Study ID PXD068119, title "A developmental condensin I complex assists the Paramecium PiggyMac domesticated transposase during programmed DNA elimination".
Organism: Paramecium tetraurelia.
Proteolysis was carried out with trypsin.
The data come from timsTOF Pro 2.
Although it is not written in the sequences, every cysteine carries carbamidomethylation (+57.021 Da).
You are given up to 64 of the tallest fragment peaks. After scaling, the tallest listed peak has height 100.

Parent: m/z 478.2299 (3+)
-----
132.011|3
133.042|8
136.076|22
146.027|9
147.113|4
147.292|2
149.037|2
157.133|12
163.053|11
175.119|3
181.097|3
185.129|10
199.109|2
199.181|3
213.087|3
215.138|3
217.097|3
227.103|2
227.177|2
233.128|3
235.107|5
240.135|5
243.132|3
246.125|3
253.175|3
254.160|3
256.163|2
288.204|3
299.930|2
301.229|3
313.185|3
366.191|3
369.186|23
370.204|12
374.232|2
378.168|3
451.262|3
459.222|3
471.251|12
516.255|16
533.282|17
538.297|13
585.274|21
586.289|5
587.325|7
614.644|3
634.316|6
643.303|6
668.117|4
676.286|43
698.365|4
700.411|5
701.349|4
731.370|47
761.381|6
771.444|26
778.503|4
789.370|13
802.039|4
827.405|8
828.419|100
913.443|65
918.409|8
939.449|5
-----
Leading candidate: FDEKPDYSYLR
Estimated confidence: confident, 99%
Molecular formula: C66H93N15O21
Precursor mass error: +0.6 ppm
Matched intensity: 19%
Backbone bonds with an ion: 7 of 10
Observed mass: 1431.668 Da
Marked peaks:
y7 913.443
Imm-Y 136.076
y4 538.297
y10²⁺ 643.303
a2 235.107
y5 701.349
y3 451.262
y1 175.119
y2 288.204